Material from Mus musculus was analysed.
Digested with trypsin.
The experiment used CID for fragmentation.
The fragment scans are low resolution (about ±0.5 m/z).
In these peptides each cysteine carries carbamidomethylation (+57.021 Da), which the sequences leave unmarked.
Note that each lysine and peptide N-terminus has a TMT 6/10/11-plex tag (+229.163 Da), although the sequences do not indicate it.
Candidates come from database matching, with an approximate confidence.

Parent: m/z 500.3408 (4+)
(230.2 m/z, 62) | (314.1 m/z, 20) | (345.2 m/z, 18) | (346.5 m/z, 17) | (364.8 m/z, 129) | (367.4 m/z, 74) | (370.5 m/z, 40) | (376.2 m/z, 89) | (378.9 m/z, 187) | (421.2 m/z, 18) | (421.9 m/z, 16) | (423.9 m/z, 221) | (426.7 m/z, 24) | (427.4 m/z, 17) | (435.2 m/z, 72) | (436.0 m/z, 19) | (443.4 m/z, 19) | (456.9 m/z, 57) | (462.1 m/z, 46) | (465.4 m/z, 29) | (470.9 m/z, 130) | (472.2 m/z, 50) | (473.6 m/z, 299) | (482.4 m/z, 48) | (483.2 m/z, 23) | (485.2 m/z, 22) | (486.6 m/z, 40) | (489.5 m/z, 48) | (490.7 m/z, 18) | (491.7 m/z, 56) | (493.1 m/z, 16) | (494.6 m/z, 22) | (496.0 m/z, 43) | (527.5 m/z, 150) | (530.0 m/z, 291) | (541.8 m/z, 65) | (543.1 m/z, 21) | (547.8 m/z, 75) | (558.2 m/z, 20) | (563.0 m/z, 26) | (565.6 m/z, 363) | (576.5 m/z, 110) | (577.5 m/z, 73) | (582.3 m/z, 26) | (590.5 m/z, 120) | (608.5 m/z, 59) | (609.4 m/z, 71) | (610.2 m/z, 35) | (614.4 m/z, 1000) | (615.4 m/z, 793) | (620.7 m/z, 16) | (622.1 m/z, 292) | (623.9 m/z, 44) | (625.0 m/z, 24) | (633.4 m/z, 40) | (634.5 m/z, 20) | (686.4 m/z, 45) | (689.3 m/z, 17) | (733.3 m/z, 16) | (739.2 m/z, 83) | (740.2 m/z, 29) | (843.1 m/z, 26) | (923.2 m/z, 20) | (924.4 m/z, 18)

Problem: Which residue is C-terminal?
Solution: K, lysine.

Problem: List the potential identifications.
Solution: {"RLQELALVLKK": "99%"}

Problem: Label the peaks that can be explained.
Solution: 376.2 y1, 378.9 b4(2+), 423.9 y3(2+), 435.2 b5(2+), 470.9 b6(2+), 473.6 y4(2+), 482.4 b2-NH3, 527.5 b7(2+), 530.0 y5(2+), 565.6 y6(2+), 609.4 b3-H2O, 610.2 b3-H2O 13C, 622.1 y7(2+), 633.4 b9(2+), 686.4 y8(2+)

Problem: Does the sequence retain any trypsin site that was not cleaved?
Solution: Number missed: 2, directly after R1 and K10.

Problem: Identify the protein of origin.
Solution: Transmembrane protein 120A (Tmem120a, Q8C1E7), residues 57 to 67.

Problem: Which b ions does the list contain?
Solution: b4, b5, b6, b7 and b9.

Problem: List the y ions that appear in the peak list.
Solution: y1, y3, y4, y5, y6, y7 and y8.